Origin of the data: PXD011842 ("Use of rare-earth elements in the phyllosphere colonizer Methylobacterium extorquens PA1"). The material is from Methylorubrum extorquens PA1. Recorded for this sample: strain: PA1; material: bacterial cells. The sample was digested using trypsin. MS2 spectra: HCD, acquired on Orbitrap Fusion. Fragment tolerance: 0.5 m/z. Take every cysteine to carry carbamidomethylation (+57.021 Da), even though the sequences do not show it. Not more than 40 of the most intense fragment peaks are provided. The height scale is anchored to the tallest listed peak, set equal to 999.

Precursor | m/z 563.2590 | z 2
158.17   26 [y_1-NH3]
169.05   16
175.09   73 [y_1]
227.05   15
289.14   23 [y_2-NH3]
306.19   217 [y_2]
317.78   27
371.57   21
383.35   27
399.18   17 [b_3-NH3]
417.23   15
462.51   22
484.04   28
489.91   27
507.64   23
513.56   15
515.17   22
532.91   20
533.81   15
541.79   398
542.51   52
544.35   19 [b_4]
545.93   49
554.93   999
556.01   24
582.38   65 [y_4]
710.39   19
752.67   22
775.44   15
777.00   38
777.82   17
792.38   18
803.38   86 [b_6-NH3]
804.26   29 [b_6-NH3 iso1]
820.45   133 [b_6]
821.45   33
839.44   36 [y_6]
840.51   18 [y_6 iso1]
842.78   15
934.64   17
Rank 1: (+43.01)-SREQFEMR
P(correct): 85%
Competing matches: none close
Modified residues: carbamylation on the N-terminus
Monoisotopic mass: 1124.5033 Da
Share of listed intensity explained: 27%
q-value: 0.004
Protein: Small ribosomal subunit protein uS10 (rpsJ, A9W4Q0)
Organism: Methylorubrum extorquens
Order not fixed by the main ion series: S1-R2, E3-Q4, F5-E6